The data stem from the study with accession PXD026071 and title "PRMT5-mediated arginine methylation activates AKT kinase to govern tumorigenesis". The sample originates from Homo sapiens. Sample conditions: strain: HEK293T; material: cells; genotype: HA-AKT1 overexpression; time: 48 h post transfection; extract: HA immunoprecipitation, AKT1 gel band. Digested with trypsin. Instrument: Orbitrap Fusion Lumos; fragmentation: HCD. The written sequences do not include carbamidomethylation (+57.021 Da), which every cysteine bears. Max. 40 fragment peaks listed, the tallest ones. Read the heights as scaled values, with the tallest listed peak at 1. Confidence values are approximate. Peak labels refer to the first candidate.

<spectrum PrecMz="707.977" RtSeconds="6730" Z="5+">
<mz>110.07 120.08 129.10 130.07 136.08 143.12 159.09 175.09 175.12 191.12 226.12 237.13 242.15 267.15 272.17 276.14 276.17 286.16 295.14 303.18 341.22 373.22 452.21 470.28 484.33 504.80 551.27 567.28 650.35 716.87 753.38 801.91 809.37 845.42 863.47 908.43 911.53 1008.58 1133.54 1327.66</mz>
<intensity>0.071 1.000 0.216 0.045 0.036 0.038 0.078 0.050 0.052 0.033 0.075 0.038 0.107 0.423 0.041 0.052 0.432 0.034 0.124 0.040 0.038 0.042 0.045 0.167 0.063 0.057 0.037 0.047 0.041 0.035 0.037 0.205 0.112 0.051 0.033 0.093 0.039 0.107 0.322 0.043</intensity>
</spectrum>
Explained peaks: 110.07 Imm-H | 120.08 Imm-F | 136.08 Imm-Y | 159.09 Imm-W | 175.12 y1 | 226.12 PQ internal | 237.13 HV internal | 242.15 AGI internal | 267.15 a2 | 276.14 FAG internal | 276.17 y2 | 286.16 VW internal | 295.14 b2 | 341.22 AGIV internal | 373.22 PFK internal | 452.21 WQH internal | 470.28 PPFK internal | 551.27 VWQH internal | 567.28 y10++ | 801.91 y14++ | 809.37 y7 | 845.42 y15++ | 908.43 y8 | 1133.54 y10
Best candidate: FFAGIVWQHVYEKKLSPPFKPQVTSETDTR 90%
PTMs: none; Intensity explained: 80%; Bonds covered: 8 of 29; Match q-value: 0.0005; Protein match: RAC-alpha serine/threonine-protein kinase (AKT1, P31749); Location: 407-436; Neutral mass: 3534.849 Da; Order taken from the database: A3-L15, P17-K20, P21-Q22, T24-D28